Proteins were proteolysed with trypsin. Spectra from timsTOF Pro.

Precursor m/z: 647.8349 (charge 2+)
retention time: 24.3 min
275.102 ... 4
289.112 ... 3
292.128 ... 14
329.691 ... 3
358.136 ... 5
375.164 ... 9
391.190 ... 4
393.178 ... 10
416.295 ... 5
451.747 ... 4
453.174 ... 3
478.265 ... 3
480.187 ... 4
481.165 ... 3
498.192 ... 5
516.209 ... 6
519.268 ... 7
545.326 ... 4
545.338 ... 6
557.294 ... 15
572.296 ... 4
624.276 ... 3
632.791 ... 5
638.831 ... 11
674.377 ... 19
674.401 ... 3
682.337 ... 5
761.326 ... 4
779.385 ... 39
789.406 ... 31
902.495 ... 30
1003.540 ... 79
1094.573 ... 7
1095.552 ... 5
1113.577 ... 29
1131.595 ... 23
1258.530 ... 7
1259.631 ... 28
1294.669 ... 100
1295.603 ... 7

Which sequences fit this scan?
YQTLDEELKR (very high)

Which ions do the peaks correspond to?
275.102 b2-NH3+, 292.128 b2+, 375.164 b3-H2O+, 393.178 b3+, 416.295 y3+, 451.747 y7++, 545.338 y4+, 557.294 y9-H2O++, 638.831 precursor-H2O++, 674.377 y5+, 789.406 y6+, 902.495 y7+, 1003.540 y8+, 1113.577 y9-H2O+, 1131.595 y9+